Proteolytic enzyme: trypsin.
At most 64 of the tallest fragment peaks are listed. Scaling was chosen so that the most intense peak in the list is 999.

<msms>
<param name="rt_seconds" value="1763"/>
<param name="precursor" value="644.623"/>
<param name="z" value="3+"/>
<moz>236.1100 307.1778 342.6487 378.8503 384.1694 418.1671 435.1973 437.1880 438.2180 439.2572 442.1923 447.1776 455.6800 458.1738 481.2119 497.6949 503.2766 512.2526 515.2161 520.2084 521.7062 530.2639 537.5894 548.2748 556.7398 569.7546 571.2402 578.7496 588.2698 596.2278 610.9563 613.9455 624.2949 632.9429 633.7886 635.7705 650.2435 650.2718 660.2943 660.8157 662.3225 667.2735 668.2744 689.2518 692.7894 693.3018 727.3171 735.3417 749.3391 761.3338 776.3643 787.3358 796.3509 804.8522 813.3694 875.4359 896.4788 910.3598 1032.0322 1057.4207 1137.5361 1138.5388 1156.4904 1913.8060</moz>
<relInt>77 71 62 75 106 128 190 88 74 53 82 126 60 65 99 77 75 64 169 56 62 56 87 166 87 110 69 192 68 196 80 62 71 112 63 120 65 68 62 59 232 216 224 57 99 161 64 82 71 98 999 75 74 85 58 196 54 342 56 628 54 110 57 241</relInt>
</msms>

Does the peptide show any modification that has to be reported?
Yes. Present: carbamidomethylation on C16.

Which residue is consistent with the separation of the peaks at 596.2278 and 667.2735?
A residue mass of 71.0371, that of alanine (A), matches the observed gap of 71.0457.

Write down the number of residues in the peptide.
The peptide is 17 residues long.

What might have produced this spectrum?
SHGAQDAQDFVNNIQC[Carbamidomethyl]K [99%]

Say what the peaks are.
418.17 y3-NH3, 435.20 y3, 438.22 y7^2+, 447.18 b9-NH3^2+, 455.68 b9^2+, 481.21 b5, 520.21 b10-H2O^2+, 548.27 y4, 569.75 b11-H2O^2+, 578.75 b11^2+, 596.23 b6, 624.29 y10-H2O^2+, 635.77 b12^2+, 650.24 b7-NH3, 660.29 y11-NH3^2+, 662.32 y5, 667.27 b7, 692.79 b13^2+, 749.34 b14^2+, 776.36 y6, 804.85 b15-NH3^2+, 813.37 b15^2+, 875.44 y7, 910.36 b9, 1057.42 b10, 1137.54 y9, 1156.49 b11

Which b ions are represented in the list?
b5, b6, b7, b9, b10, b11, b12, b13, b14 and b15.

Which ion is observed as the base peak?
The peak at m/z 776.3643 is y6: the last 6 residues (NNIQCK), charge 1+.